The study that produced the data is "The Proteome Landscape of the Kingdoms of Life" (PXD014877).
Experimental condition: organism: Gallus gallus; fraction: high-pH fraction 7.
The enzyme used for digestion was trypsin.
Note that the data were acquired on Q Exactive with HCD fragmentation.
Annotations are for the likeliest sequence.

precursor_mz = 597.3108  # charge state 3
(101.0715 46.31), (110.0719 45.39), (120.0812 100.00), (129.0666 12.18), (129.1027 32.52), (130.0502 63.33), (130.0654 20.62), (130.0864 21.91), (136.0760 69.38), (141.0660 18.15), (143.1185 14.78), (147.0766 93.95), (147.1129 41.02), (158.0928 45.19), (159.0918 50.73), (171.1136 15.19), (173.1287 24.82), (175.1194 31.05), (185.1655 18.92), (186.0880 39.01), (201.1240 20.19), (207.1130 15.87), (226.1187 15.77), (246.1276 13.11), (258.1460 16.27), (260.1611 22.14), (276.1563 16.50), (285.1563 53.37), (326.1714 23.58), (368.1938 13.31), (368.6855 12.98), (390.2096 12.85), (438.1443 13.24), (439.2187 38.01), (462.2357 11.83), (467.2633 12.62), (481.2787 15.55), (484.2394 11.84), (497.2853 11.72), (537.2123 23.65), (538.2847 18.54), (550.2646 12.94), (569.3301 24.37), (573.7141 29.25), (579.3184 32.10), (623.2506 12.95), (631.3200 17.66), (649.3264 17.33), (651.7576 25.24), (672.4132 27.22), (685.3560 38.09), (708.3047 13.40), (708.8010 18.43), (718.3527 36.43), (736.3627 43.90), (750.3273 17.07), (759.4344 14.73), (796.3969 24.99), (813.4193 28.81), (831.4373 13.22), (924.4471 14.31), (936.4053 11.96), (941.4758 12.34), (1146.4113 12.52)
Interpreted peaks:
147.1129 → y1 +K
276.1563 → y2 +E
439.2187 → y3 +Y
538.2847 → y4 +V
685.3560 → y5 +F
813.4193 → y6 +Q
941.4758 → y7 +Q
550.2646 → b5
649.3264 → b6 +V
736.3627 → b7 +S
368.6855 → b7++
129.1027 → y1-H2O
130.0864 → y1-NH3
258.1460 → y2-H2O
796.3969 → y6-NH3
924.4471 → y7-NH3
462.2357 → y7-H2O++
631.3200 → b6-H2O
718.3527 → b7-H2O
831.4373 → b8-H2O
101.0715 → imm Q
110.0719 → imm H
120.0812 → imm F
136.0760 → imm Y
Candidate sequences:
1. DPVHTVSLQQFVYEK (prob. 99%)
Modifications: none
Chemical formula: C82H124N20O25
Monoisotopic mass: 1788.9046 Da
Precursor error: +3.3 ppm
Backbone bonds with an ion: 10 of 14
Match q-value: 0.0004
Protein: Importin-11 (IPO11, A0A8V0YDA3)
Taxon: Gallus gallus